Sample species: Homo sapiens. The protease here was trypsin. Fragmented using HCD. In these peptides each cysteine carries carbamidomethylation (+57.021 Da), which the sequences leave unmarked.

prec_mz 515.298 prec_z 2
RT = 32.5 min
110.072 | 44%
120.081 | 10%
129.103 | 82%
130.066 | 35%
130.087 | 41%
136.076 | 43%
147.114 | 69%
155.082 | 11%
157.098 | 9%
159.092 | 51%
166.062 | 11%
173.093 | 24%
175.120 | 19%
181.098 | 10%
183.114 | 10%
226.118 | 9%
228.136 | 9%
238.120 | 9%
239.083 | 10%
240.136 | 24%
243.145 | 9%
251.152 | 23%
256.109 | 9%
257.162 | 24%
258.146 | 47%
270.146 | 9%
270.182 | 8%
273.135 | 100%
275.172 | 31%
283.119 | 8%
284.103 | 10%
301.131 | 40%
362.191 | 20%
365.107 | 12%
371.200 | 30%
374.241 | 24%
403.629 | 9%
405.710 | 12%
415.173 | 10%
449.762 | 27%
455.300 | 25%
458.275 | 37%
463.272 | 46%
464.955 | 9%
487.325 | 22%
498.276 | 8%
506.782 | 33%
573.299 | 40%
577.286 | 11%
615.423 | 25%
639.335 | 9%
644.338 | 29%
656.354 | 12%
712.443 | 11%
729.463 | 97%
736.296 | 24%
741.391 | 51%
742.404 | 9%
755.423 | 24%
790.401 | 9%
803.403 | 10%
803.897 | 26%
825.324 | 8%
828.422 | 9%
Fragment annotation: 273.135 (a2) | 729.463 (y6) | 129.103 (y1-H2O) | 147.114 (y1) | 159.092 (imm(W)) | 258.146 (y2-NH3) | 130.087 (y1-NH3) | 301.131 (b2) | 458.275 (y7^2+) | 506.782 (p-NH3^2+) | 275.172 (y2) | 449.762 (y7-NH3^2+) | 455.300 (int. NKLV) | 615.423 (y5) | 257.162 (y2-H2O) | 374.241 (y3) | 755.423 (b6) | 487.325 (y4) | 656.354 (b5) | 712.443 (y6-NH3) | 415.173 (b3) | 284.103 (b2-NH3) | 243.145 (int. NK) | 228.136 (int. VQ) | 283.119 (b2-H2O)
Peptide: NWNKLVQK [99%]
Monoisotopic mass: 1028.5767 Da | Matched intensity: 55% | Bonds covered: 7 of 7 | Residues the ladder does not order: none